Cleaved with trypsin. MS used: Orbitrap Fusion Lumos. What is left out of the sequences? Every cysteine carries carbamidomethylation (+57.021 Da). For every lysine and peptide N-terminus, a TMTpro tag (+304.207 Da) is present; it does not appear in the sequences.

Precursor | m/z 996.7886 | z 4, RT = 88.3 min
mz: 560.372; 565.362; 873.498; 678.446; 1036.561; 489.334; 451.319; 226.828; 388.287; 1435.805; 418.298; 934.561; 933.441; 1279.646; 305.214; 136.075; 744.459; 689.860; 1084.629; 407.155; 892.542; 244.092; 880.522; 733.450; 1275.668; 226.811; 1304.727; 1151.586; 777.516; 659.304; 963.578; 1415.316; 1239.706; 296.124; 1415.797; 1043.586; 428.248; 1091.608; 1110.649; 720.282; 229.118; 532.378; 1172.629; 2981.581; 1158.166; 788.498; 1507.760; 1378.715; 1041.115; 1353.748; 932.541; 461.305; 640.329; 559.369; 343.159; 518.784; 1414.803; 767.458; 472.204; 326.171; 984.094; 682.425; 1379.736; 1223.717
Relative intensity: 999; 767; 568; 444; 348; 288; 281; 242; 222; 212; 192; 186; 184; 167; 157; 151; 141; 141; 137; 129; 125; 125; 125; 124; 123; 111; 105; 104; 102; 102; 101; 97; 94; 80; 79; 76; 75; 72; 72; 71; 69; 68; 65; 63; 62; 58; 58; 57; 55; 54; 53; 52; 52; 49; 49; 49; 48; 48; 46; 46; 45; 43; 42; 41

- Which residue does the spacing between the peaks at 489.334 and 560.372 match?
  Spacing 71.038 -> alanine (A), residue mass 71.037.

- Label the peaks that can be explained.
  - Y immonium, 136.08
- int(VE), 229.12
- intact tag, 305.21
- int(PDL), 326.17
- int(EYN), 407.16
- b1, 418.30
- y1, 451.32
- b2, 489.33
- a3, 532.38
- b3, 560.37
- y2, 565.36
- int(PDLFAD), 659.30
- y3, 678.45
- int(SNVK), 733.45
- b5, 744.46
- y4, 777.52
- b6, 873.50
- y5, 892.54
- y11^2+, 934.56
- y6, 963.58
- y12^2+, 984.09
- b7, 1036.56
- y13^2+, 1041.12
- y14^2+, 1084.63
- y7, 1110.65
- y15^2+, 1158.17
- y16^2+, 1239.71
- y18^2+, 1353.75
- y10, 1435.81

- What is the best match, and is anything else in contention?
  {"LAAPSEYNQVEYFSNVKPDLFADVINK": 0.90}

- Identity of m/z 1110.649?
  At m/z 1110.649: y7, corresponding to the last 7 residues (FADVINK), charge 1+.

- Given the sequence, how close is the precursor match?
  Theoretical m/z 996.7948; mass error -6.2 ppm.

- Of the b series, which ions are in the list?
  b1, b2, b3, b5, b6 and b7.